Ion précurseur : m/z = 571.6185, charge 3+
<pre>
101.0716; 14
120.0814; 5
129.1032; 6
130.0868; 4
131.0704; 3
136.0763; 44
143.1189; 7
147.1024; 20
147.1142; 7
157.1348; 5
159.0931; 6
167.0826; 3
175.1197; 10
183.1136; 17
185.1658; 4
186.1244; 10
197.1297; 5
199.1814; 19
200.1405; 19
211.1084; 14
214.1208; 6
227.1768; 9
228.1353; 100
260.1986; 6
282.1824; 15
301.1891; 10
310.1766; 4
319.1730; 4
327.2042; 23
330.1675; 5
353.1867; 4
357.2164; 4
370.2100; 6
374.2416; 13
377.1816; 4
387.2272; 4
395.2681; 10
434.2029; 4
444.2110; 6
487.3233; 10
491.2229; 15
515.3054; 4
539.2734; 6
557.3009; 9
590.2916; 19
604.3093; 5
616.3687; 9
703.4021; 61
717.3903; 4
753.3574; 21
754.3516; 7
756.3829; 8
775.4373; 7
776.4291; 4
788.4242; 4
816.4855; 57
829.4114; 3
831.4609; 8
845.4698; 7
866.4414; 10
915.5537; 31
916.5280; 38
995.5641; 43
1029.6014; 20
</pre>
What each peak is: imm(Y) (136.08), y(6) (753.36), y(5) (590.29), y(4) (491.22), a(1) (101.07), y(7) (866.44), y(1) (175.12), b(3) (370.21), imm(W) (159.09), b(3)-NH3 (353.19), y(3) (377.18)
Peptide candidates:
- QIQWYQLYVNSDR, 0.99
Chemical formula: C78H113N21O23
Precursor mass error: +1.1 ppm
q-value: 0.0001
Protein's organism: Saccharomyces cerevisiae
Neutral mass: 1711.834 Da
Stretches of unproven order: Q1-Q3, W4-Q6, S11-D12

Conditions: The sample derives from Saccharomyces cerevisiae. Proteins were digested with trypsin. Precursors were fragmented using HCD.